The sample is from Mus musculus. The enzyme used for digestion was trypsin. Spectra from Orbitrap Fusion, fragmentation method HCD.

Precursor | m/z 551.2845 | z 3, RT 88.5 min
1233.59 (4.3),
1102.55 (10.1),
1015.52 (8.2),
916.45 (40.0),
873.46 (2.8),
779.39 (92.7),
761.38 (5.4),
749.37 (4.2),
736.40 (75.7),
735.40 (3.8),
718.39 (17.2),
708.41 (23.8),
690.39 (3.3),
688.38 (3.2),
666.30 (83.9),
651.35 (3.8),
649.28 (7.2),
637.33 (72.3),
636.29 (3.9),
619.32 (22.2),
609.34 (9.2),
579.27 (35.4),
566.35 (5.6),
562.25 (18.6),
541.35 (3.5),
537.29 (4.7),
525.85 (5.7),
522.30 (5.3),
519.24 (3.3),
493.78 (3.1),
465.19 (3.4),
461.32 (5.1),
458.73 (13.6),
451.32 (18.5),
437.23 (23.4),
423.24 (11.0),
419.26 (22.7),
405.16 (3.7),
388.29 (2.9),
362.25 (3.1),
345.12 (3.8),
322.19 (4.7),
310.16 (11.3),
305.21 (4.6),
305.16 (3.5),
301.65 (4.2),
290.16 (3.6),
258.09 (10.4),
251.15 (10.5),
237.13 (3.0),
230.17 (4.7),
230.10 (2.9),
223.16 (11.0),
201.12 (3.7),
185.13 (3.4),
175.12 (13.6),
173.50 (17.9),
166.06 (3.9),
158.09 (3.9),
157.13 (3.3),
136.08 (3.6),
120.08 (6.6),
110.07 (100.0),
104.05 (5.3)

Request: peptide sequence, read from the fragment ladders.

At charge 3+, a precursor m/z of 551.2845 gives a neutral mass of 1650.832 Da.

y ions in order from the C-terminus, measured from water plus a proton (19.018):
y1 175.12: +156.10 = R
y2 322.19: +147.07 = F
y4 579.27: +257.08 = a gap that could be C(+57.02) + P
y5 666.30: +87.03 = S
y6 779.39: +113.09 = L/I
y7 916.45: +137.06 = H
y8 1015.52: +99.07 = V
y9 1102.55: +87.03 = S
y10 1233.59: +131.04 = M
The whole peptide (MH+) lies 418.25 above the last y ion, matching N with the terminal +304.21

b ladder, starting at 1.007 for a proton, read from the N-terminus:
b1 419.26: +418.25 = N with the terminal +304.21
b3 637.33: +218.07 = a gap that could be A + M(+15.99), or M + S
b4 736.40: +99.07 = V
b5 873.46: +137.06 = H

These steps get as far as (+304.21)-NMSVHLS[257.08]FR, leaving the gaps open. I and L are not distinguished.

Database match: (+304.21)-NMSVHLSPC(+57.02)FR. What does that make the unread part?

257.08: PC(+57.02), 257.083 by calculation
Total: 1650.830 Da calculated, 1650.832 Da from the precursor.

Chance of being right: 0.99
Fragment annotation: y1 (175.12), y2 (322.19), y4 (579.27), y5 (666.30), y6 (779.39), y7 (916.45), y7++ (458.73), y8 (1015.52), y9 (1102.55), y10 (1233.59), b1 (419.26), b3 (637.33), b4 (736.40), b5 (873.46), b5++ (437.23), b6++ (493.78), b7++ (537.29), y1-NH3 (158.09), y2-NH3 (305.16), y3-NH3 (465.19), y4-NH3 (562.25), y5-NH3 (649.28), y6-H2O (761.38), b3-H2O (619.32), b4-H2O (718.39), a2 (522.30), a3 (609.34), a4 (708.41), internal-LS (201.12), internal-HL-CO (223.16), internal-PC(+57.02)-CO (230.10), internal-VH (237.13), internal-HL (251.15), internal-PC(+57.02) (258.09), internal-SPC(+57.02) (345.12), internal-PC(+57.02)F (405.16), M immonium (104.05), H immonium (110.07), F immonium (120.08), tag ion (305.21)